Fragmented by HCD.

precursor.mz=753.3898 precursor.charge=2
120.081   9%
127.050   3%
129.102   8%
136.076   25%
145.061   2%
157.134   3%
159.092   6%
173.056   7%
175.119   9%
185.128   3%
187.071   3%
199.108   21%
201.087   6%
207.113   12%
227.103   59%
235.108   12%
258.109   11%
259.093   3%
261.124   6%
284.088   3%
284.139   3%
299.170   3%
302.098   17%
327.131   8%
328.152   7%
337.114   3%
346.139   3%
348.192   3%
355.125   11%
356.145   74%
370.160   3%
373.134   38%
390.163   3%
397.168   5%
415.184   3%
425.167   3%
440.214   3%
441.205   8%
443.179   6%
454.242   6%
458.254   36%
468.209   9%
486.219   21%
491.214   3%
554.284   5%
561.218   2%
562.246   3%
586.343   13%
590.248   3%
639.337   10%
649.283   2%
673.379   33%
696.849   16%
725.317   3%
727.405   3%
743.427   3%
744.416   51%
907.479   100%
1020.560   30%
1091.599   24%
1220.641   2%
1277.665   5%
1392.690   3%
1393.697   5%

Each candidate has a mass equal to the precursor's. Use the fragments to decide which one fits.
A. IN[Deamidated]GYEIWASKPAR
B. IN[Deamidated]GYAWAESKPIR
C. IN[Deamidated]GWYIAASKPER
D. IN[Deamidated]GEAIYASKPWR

D, namely IN[Deamidated]GEAIYASKPWR.

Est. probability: 0.99
Fragment matches:
  136.08 imm(Y)
  145.06 int N[Deamidated]G-CO
  157.13 int AI-CO
  159.09 imm(W)
  173.06 int N[Deamidated]G
  175.12 y1
  185.13 int AI
  187.07 int GE
  201.09 int EA
  207.11 int YA-CO
  235.11 int YA
  258.11 int GEA
  284.09 int N[Deamidated]GE-H2O
  284.14 int PW
  302.10 int N[Deamidated]GE
  348.19 int AIY
  373.13 int N[Deamidated]GEA
  397.17 b4-H2O
  415.18 b4
  454.24 y7 2+
  458.25 y3
  468.21 b5-H2O
  486.22 b5
  586.34 y4
  639.34 y11 2+
  673.38 y5
  696.85 y12 2+
  744.42 y6
  907.48 y7
  1020.56 y8
  1091.60 y9
  1220.64 y10
  1277.67 y11
  1392.69 y12
  1393.70 y12 13C